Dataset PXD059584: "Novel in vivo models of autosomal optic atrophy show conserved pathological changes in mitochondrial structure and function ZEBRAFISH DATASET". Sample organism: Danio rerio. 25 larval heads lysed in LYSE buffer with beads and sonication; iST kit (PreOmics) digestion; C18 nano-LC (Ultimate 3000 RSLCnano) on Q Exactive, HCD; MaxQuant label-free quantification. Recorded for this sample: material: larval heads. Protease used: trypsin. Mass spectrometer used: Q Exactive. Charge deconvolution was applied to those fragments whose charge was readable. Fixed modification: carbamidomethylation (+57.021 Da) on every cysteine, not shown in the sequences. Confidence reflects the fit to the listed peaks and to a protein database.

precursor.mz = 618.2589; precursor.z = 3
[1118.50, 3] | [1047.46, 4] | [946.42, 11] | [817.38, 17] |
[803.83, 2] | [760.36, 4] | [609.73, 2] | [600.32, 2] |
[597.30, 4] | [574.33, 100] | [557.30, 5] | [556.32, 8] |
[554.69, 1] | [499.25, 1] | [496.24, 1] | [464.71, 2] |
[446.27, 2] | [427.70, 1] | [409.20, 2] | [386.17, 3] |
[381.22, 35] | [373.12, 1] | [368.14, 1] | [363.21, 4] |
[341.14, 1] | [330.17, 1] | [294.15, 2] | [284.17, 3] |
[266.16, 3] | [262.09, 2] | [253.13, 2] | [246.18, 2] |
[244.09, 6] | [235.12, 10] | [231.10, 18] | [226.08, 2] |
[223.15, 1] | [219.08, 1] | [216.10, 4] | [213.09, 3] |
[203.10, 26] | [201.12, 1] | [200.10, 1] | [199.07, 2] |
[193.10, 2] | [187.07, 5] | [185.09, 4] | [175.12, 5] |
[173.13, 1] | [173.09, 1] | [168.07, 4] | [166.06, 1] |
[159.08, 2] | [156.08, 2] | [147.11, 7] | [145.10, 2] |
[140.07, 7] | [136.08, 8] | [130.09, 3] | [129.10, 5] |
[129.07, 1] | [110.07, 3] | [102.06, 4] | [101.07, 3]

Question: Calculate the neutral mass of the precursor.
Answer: 1851.755 Da = 3 × (m/z − 1.00728).

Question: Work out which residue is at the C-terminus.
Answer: K, lysine.

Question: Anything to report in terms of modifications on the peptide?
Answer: Yes, this peptide carries oxidation on M7.

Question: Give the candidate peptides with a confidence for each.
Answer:
1) TENEGGM(+15.99)ATEGYTDPHK [99%]

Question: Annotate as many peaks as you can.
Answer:
102.06  imm E
110.07  imm H
129.10  y1-H2O
130.09  y1-NH3
136.08  imm Y
145.10  internal AT-CO
147.11  y1
159.08  internal EG-CO
173.09  internal AT
187.07  internal EG
203.10  a2
213.09  b2-H2O
216.10  internal EN-CO
219.08  internal M(+15.99)A
226.08  internal EN-H2O
231.10  b2
235.12  internal PH
244.09  internal EN
262.09  internal GGM(+15.99)
266.16  y2-H2O
284.17  y2
363.21  y3-H2O
381.22  y3
409.20  y7 2+
464.71  y8-H2O 2+
496.24  y4
597.30  y5
760.36  y6
817.38  y7
946.42  y8
1047.46  y9
1118.50  y10